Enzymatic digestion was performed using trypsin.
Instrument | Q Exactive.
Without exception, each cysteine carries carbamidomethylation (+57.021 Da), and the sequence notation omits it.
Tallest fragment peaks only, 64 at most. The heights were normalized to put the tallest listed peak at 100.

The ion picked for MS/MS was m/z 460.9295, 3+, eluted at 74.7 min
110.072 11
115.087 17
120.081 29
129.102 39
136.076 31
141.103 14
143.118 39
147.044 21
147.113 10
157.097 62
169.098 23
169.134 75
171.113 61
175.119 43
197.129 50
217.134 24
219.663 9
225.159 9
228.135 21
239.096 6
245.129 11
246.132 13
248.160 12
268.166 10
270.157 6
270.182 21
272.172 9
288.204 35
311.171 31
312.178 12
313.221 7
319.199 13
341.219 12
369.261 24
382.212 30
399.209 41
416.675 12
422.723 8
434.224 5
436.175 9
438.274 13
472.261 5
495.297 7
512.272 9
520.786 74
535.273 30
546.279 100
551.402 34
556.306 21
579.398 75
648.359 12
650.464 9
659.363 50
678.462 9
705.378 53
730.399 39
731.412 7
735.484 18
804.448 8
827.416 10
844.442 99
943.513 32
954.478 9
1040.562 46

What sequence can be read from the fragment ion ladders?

The precursor has m/z 460.9295 and charge 3+, which gives a neutral mass of 1379.767 Da.

y series (read from the C-terminus; start 19.018, water plus a proton):
y1 175.119: +156.101 = R
y2 312.178: +137.059 = H
y3 399.209: +87.031 = S
y4 546.279: +147.070 = F
y5 659.363: +113.084 = L/I
y6 730.399: +71.036 = A
y7 844.442: +114.043 = N
y8 943.513: +99.071 = V
y9 1040.562: +97.049 = P
Delta (MH+ - last y): 340.21 = an unresolved gap

b fragments, read from the N-terminus, starting with one proton (1.007):
b2 171.113: +170.106 = a gap consistent with A + V, or G + L/I
b3 270.182: +99.069 = V
b4 341.219: +71.037 = A
b5 438.274: +97.055 = P

Result: <170.106>VAPVNALFSHR, incomplete where a mass is shown. Leu and Ile weigh the same, so both are written L.

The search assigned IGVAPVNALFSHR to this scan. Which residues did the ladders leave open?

170.106 Da is IG, whose residues add up to 170.106.
Its calculated mass is 1379.767 Da, and the precursor gives 1379.767.

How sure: 0.99
Interpreted peaks: 110.072 (immonium H); 120.081 (immonium F); 129.102 (internal GV-CO); 141.103 (internal AP-CO); 143.118 (a2); 157.097 (internal GV); 169.098 (internal AP); 169.134 (internal PV-CO); 171.113 (b2); 175.119 (y1); 197.129 (internal PV); 228.135 (internal GVA); 268.166 (internal VAP); 270.182 (b3); 311.171 (internal PVN); 312.178 (y2); 313.221 (a4); 341.219 (b4); 382.212 (internal APVN); 399.209 (y3); 422.723 (y7++); 438.274 (b5); 472.261 (y8++); 495.297 (internal PVNAL); 512.272 (y9-NH3++); 520.786 (y9++); 546.279 (y4); 556.306 (y10++); 659.363 (y5); 730.399 (y6); 827.416 (y7-NH3); 844.442 (y7); 943.513 (y8); 1040.562 (y9)
Further peaks fit a co-eluting peptide: VRLPLVGLTDATK, charge 3, m/z 461.62; its peaks: 147.113 (y1); 248.160 (y2); 319.199 (y3); 369.261 (b3); 434.224 (y4); 535.273 (y5); 579.398 (b5); 648.359 (y6); 678.462 (b6); 705.378 (y7); 735.484 (b7); 804.448 (y8)